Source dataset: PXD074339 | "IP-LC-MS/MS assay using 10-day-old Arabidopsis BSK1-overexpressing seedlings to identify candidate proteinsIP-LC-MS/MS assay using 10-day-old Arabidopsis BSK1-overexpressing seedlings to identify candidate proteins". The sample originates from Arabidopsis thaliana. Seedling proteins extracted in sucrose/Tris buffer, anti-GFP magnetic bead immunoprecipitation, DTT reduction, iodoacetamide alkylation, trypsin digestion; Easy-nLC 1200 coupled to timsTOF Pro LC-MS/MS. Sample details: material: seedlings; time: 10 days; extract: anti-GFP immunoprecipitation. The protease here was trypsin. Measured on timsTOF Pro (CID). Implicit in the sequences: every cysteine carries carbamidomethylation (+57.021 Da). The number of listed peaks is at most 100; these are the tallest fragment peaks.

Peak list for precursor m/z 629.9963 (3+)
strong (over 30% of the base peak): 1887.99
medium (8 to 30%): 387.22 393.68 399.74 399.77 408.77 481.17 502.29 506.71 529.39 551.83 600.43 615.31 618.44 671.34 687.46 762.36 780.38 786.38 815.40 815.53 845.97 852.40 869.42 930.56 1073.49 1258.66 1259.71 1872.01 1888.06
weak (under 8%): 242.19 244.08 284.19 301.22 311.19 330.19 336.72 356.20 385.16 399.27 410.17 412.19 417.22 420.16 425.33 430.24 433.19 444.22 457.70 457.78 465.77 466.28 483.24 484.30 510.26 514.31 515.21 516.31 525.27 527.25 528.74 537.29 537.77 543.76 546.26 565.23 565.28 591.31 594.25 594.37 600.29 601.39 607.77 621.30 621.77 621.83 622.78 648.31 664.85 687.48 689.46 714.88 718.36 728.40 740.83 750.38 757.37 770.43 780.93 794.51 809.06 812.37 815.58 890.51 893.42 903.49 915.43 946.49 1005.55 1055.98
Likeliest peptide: KAENVEDTADQSAIKLR
Posterior probability: 0.90
Modified residues: none | Elemental formula: C78H134N24O30 | Explained intensity: 35% | Backbone bonds with an ion: 8 of 16 | Neutral mass: 1886.967 Da | Order taken from the database: K1-E6, I14-R17
Ions assigned: 529.39 = y_4 | 600.43 = y_5 | 687.46 = y_6 | 815.53 = y_7 | 930.56 = y_8 | 465.77 = y_8++ | 551.83 = y_10++ | 671.34 = b_6 | 786.38 = b_7 | 393.68 = b_7++ | 444.22 = b_8++ | 1073.49 = b_10 | 399.27 = y_3-NH3 | 399.74 = y_7-NH3++ | 664.85 = y_12-H2O++ | 714.88 = y_13-NH3++ | 525.27 = b_5-NH3 | 869.42 = b_8-H2O | 528.74 = b_10-NH3++ | 1887.99 = p